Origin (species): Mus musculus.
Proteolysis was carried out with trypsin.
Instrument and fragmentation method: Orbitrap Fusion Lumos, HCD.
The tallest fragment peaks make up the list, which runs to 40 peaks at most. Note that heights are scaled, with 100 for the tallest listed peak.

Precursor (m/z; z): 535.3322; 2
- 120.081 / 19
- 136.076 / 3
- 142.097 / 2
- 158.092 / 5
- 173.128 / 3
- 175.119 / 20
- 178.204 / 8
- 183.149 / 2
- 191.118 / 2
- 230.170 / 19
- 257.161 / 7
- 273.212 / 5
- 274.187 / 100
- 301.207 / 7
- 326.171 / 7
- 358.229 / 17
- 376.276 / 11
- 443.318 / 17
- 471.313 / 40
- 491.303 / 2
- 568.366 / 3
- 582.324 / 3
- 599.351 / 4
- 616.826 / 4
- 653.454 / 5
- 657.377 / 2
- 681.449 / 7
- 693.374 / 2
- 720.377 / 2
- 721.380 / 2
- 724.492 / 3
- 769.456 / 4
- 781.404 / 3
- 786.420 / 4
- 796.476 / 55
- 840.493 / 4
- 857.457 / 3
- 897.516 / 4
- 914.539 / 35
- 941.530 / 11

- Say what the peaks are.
  274.187,y2
796.476,b6
471.313,b3
175.119,y1
230.170,tag ion
358.229,b2
443.318,a3
301.207,b1
326.171,int. PID
681.449,b5
257.161,y2-NH3
653.454,a5
158.092,y1-NH3
273.212,a1
599.351,y5
769.456,y7
568.366,b4
582.324,y5-NH3

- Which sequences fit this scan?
  #1 (+229.16)-AGLPIDVR - 0.99

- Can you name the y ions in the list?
  y1, y2, y5 and y7.

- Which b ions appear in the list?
  b1, b2, b3, b4, b5 and b6.

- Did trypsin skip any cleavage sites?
  No, none.

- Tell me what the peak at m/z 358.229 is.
  The identity of the m/z 358.229 peak is b2: the first 2 residues (AG), charge 1+.